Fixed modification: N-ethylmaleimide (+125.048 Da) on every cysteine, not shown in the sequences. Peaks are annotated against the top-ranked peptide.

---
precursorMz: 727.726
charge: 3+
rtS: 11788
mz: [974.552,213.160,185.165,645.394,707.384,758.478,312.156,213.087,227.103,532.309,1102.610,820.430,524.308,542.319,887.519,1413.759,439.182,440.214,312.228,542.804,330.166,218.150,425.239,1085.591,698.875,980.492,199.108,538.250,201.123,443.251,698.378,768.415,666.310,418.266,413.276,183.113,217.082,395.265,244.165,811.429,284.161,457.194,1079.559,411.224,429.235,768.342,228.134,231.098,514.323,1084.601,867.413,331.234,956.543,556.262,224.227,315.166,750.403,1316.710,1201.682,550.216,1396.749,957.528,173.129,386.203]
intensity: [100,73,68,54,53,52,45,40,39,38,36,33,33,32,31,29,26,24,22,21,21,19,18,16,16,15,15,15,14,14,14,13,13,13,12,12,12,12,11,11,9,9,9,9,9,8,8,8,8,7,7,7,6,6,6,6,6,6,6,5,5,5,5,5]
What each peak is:
* 218.150 = y2+
* 331.234 = y3+
* 418.266 = y4+
* 532.309 = y5+
* 645.394 = y6+
* 758.478 = y7+
* 887.519 = y8+
* 974.552 = y9+
* 1102.610 = y10+
* 1201.682 = y11+
* 1316.710 = y12+
* 1413.759 = y13+
* 707.384 = y13++
* 820.430 = y15++
* 213.160 = b2+
* 312.228 = b3+
* 413.276 = b4+
* 542.319 = b5+
* 768.415 = b7+
* 980.492 = b9+
* 1079.559 = b10+
* 201.123 = y2-NH3+
* 956.543 = y9-H2O+
* 957.528 = y9-NH3+
* 1084.601 = y10-H2O+
* 1085.591 = y10-NH3+
* 542.804 = y10-H2O++
* 698.378 = y13-H2O++
* 698.875 = y13-NH3++
* 811.429 = y15-H2O++
* 395.265 = b4-H2O+
* 524.308 = b5-H2O+
* 750.403 = b7-H2O+
* 185.165 = a2+
* 514.323 = a5+
* 199.108 = int. EP-CO
* 213.087 = int. PD
* 217.082 = int. SE
* 227.103 = int. EP
* 228.134 = int. VQ
* 231.098 = int. TE
* 312.156 = int. PDV
* 315.166 = int. VQS
* 330.166 = int. VTE
* 386.203 = int. NSLA
* 439.182 = int. PEPD
* 440.214 = int. PDVQ
* 443.251 = int. IVTE
* 457.194 = int. TEPE
* 538.250 = int. PEPDV
* 666.310 = int. PEPDVQ
Ranking:
1. VIVTEPEPDVQSELLNSLAK - high
Mods: none; Monoisotopic mass: 2180.1576 Da; Share of listed intensity explained: 92%; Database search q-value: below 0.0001; Protein: FI07923p (Karybeta3, Q9VN44); Protein's organism: Drosophila melanogaster; Order not fixed by the main ion series: V1-I2, P6-E7, A19-K20

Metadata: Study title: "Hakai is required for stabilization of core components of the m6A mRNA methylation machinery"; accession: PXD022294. This one is from Drosophila melanogaster. Conditions of this sample: strain: S2R+; material: cells; genotype: control knockdown (lacZ dsRNA). Proteolysis: trypsin. Instrument used: Q Exactive Plus. Fragmentation used: HCD.